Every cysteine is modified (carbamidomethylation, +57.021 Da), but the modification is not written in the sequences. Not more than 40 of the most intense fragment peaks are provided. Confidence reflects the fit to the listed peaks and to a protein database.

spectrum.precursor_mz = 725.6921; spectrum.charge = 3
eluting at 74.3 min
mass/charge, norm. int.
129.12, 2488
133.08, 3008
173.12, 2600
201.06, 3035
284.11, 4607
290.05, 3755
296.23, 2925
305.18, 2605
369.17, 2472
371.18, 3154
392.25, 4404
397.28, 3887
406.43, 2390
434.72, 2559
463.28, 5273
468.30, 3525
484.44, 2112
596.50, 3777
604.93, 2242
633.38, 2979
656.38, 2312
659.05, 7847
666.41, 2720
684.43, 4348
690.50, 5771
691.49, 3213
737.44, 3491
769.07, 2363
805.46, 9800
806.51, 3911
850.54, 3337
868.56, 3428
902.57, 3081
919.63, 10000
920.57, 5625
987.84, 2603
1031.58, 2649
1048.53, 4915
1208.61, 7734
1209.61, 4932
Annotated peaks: {"y10": 919.63, "y9": 805.46, "y12": 1208.61, "y8": 690.50, "y10 iso1": 920.57, "y5": 463.28, "y12 iso1": 1209.61, "y11": 1048.53, "y4": 392.25, "b7": 684.43, "y9 iso1": 806.51, "b9": 868.56, "b9-H2O": 850.54, "y8 iso1": 691.49, "y7": 633.38, "b3-H2O": 296.23, "b7-H2O": 666.41, "y21 2+": 1031.58, "y3": 305.18, "y20 2+": 987.84, "a2": 173.12, "b9 2+": 434.72, "y1-H2O": 129.12, "a7": 656.38, "y12 2+": 604.93, "b10 2+": 484.44}
Best match: ISLSPADIAVCENN(+0.98)GGIASSAK
Confidence: 95%
Modifications: deamidation on N14
Formula: C90H151N25O35S
Theoretical neutral mass: 2174.0525 Da
Error: +0.9 ppm
Share of listed intensity explained: 68%
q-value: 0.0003
Protein: Uncharacterized protein (TGME49_291880, S8EXB5)
Observed mass: 2174.054 Da

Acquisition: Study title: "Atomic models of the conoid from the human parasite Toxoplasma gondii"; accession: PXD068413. This one is from Toxoplasma gondii. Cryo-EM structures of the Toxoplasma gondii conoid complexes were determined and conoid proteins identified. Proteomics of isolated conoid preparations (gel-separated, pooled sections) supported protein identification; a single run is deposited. Cleaved with trypsin. Instrument = Orbitrap Eclipse. Low-resolution MS/MS; allow 0.5 m/z on fragment masses.